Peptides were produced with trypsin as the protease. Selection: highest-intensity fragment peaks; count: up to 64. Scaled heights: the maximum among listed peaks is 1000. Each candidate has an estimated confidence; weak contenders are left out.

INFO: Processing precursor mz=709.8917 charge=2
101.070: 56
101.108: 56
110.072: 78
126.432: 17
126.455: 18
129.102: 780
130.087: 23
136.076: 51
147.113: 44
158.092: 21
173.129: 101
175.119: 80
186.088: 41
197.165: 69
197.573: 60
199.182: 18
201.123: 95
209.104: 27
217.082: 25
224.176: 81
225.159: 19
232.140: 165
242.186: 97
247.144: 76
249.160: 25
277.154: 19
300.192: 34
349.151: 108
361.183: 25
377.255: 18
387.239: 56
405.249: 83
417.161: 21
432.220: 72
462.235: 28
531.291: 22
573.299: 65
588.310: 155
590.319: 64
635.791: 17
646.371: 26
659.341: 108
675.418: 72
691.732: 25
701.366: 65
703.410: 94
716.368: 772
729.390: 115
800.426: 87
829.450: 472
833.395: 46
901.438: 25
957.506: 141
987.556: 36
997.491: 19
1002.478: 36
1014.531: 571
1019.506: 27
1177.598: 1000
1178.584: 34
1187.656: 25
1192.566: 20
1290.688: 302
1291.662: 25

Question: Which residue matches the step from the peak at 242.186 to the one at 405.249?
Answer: The match is tyrosine (Y): gap 163.063, residue mass 163.063.

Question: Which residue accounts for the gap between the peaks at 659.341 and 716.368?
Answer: The two peaks differ by 57.027; this matches glycine (G), residue mass 57.021.

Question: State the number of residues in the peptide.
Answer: The peptide is 14 residues long.

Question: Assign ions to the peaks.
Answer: y1 +R at 175.119, y2 +G at 232.140, y3 +E at 361.183, y4 +A at 432.220, y5 +V at 531.291, y6 +G at 588.310, y7 +A at 659.341, y8 +G at 716.368, y9 +I at 829.450, y10 +Q at 957.506, y11 +G at 1014.531, y12 +Y at 1177.598, y13 +L at 1290.688, b2 +KL at 242.186, b3 +Y at 405.249, b6 +GQI at 703.410, b10 at 987.556, b12 +AE at 1187.656, y1-17 at 158.092, b2-18 at 224.176, b2-17 at 225.159, b3-18 at 387.239, b5-17 at 573.299, a1 at 101.108, a3 at 377.255, a6 at 675.418, int GQ at 186.088, int LY-28 at 249.160, int LY at 277.154, int YGQ at 349.151, int LYGQ at 462.235, imm(Q) at 101.070, imm(Y) at 136.076

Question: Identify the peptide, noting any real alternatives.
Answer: KLYGQIGAGVAEGR (99%)
Looks chimeric with: TDEATGDPESLAGR [z=2] - b2 at 217.082, b4 at 417.161, y7 at 729.390, y9 at 901.438, y10 at 1002.478